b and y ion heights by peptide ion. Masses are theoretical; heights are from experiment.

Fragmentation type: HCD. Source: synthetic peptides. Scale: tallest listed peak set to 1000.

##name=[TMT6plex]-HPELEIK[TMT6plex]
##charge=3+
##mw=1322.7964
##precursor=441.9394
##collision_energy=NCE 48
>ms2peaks
184.118 | 70 <b1 2+>
232.645 | 30 <b2 2+>
297.166 | 80 <b3 2+>
367.229 | 1000 <b1>
376.276 | 420 <y1>
464.282 | 20 <b2>
489.360 | 140 <y2>
593.324 | 70 <b3>
618.402 | 40 <y3>
731.486 | 10 <y4>

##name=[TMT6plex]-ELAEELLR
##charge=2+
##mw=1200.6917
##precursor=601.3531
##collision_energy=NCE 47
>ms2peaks
175.119 | 1000 <y1>
288.203 | 120 <y2>
359.213 | 620 <b1>
401.287 | 240 <y3>
472.297 | 430 <b2>
530.330 | 180 <y4>
543.334 | 490 <b3>
659.372 | 30 <y5>
672.377 | 670 <b4>
730.409 | 80 <y6>
801.419 | 530 <b5>
843.493 | 140 <y7>
914.503 | 50 <b6>

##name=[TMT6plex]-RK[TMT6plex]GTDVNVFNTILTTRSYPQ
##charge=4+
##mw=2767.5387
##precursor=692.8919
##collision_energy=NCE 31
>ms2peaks
147.076 | 190 <y1>
244.129 | 1000 <y2>
339.547 | 30 <b5 3+>
407.193 | 40 <y3>
410.584 | 110 <b7 3+>
443.607 | 260 <b8 3+>
492.629 | 200 <b9 3+>
508.816 | 290 <b5 2+>
530.644 | 720 <b10 3+>
564.326 | 600 <b11 3+>
602.021 | 50 <b12 3+>
615.372 | 250 <b7 2+>
639.716 | 20 <b13 3+>
650.326 | 50 <y5>
664.906 | 440 <b8 2+>
673.398 | 10 <b14 3+>
738.440 | 350 <b9 2+>
751.373 | 190 <y6>
759.114 | 90 <b16 3+>
788.125 | 220 <b17 3+>
795.462 | 530 <b10 2+>
842.480 | 480 <b18 3+>
845.986 | 590 <b11 2+>
852.421 | 620 <y7>
902.528 | 150 <b12 2+>
959.070 | 30 <b13 2+>
965.505 | 810 <y8>
1078.589 | 100 <y9>
1179.637 | 40 <y10>
1293.680 | 30 <y11>

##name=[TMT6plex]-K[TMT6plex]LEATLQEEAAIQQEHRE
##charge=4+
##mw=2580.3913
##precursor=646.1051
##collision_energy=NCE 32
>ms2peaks
221.114 | 30 <y3 2+>
294.218 | 80 <b1 2+>
304.162 | 130 <y2>
349.664 | 10 <y5 2+>
350.760 | 110 <b2 2+>
413.694 | 70 <y6 2+>
415.281 | 110 <b3 2+>
441.220 | 290 <y3>
450.800 | 80 <b4 2+>
470.236 | 110 <y7 2+>
501.323 | 540 <b5 2+>
505.754 | 80 <y8 2+>
541.273 | 50 <y9 2+>
557.865 | 760 <b6 2+>
570.263 | 220 <y4>
605.794 | 20 <y10 2+>
621.895 | 1000 <b7 2+>
686.416 | 910 <b8 2+>
698.322 | 400 <y5>
700.512 | 10 <b2>
750.937 | 840 <b9 2+>
786.456 | 680 <b10 2+>
821.974 | 460 <b11 2+>
826.380 | 540 <y6>
829.555 | 20 <b3>
878.516 | 30 <b12 2+>
900.592 | 20 <b4>
939.464 | 210 <y7>
1001.640 | 30 <b5>
1010.501 | 140 <y8>
1081.538 | 90 <y9>
1114.724 | 30 <b6>
1210.581 | 30 <y10>
1242.782 | 10 <b7>
1339.624 | 10 <y11>